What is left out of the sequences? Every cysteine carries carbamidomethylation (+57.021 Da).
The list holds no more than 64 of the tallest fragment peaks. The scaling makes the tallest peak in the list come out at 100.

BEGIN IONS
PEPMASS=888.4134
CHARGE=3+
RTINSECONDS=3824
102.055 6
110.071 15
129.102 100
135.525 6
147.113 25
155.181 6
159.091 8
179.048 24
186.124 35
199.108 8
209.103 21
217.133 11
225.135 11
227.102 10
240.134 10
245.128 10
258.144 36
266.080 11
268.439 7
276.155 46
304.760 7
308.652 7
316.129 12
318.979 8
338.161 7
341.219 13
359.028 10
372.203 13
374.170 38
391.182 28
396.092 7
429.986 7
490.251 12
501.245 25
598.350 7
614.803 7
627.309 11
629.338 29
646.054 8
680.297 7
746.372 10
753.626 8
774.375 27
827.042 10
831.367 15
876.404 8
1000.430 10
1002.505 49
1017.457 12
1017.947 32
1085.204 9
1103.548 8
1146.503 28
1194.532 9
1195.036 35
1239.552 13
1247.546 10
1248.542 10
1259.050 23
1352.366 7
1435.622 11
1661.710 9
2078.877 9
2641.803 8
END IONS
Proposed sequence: GKWEKPFEPESTTEQDFHVDEK (very high)
PTMs: none
Monoisotopic mass: 2662.2187 Da
Bond coverage: 15 of 21
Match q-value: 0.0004
Precursor neutral mass: 2662.218 Da
Ions assigned: imm(E) at 102.055 | imm(H) at 110.071 | y1-H2O+ at 129.102 | y1+ at 147.113 | imm(W) at 159.091 | b2+ at 186.124 | int(EP-CO) at 199.108 | int(PF-CO) at 217.133 | int(EP) at 227.102 | int(PF) at 245.128 | y2-H2O+ at 258.144 | y2+ at 276.155 | int(WE) at 316.129 | b3+ at 372.203 | int(PFE) at 374.170 | y3+ at 391.182 | y4+ at 490.251 | b4+ at 501.245 | b10++ at 614.803 | y5+ at 627.309 | b5+ at 629.338 | y6+ at 774.375 | y14++ at 831.367 | y8-NH3+ at 1000.430 | b8+ at 1002.505 | y8+ at 1017.457 | y17++ at 1017.947 | y9+ at 1146.503 | b20++ at 1194.532 | y20++ at 1239.552 | y10+ at 1247.546 | y10+ M+1 at 1248.542 | b21++ at 1259.050 | y12+ at 1435.622 | y14+ at 1661.710

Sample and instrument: The sample comes from Equus caballus. 50 µg of each product digested by modified FASP (3K MWCO filter, DTT reduction, iodoacetamide alkylation) with trypsin or GluC for 16 h, C18 ZipTip desalting; LC-MS/MS on Q Exactive. Experimental condition: material: pregnant mare serum gonadotropin product; product: company D. Digestion protease: trypsin. The mass spectrometer used for acquisition was Q Exactive.